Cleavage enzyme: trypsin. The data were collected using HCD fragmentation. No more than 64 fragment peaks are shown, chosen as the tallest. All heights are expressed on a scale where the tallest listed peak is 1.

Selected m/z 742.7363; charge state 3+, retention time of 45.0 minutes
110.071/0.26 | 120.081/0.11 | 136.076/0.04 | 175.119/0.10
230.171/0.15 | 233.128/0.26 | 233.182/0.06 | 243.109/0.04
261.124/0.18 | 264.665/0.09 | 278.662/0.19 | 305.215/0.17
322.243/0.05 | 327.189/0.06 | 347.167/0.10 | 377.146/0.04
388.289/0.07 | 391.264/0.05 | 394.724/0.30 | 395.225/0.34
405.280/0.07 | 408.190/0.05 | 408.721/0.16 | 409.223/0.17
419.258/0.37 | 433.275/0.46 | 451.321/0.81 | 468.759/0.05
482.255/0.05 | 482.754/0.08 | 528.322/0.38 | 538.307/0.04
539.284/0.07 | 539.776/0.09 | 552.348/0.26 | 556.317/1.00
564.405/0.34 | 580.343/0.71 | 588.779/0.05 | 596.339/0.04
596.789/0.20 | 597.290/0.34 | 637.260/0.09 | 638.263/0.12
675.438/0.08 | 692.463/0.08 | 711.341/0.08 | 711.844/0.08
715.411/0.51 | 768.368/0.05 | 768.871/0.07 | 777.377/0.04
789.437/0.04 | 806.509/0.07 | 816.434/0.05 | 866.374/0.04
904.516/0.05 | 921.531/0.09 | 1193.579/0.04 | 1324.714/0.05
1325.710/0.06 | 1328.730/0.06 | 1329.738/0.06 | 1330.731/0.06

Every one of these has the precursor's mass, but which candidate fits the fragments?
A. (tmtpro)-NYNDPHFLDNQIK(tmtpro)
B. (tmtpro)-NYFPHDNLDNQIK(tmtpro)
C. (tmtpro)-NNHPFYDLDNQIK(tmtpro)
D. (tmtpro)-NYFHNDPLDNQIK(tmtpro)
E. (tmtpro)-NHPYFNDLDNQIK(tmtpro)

Candidate E, (tmtpro)-NHPYFNDLDNQIK(tmtpro).

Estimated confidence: secure, 99%
Fragment annotation: b2 = 556.317 | y1 = 451.321 | a2 = 528.322 | b1 = 419.258 | y2 = 564.405 | immonium H = 110.071 | int(PY-CO) = 233.128 | b7^2 = 596.789 | b2^2 = 278.662 | int(PY) = 261.124 | b4^2 iso1 = 409.223 | intact tag = 305.215 | b4^2 = 408.721 | immonium F = 120.081 | int(PYFND) = 637.260 | y5 = 921.531 | y3-NH3 = 675.438 | y3 = 692.463 | y4 = 806.509 | b3^2 = 327.189 | int(PYF) = 408.190 | b4 = 816.434 | a1 = 391.264 | y5-NH3 = 904.516 | b5^2 = 482.255 | int(NQ) = 243.109 | immonium Y = 136.076 | b2-H2O = 538.307 | int(FND) = 377.146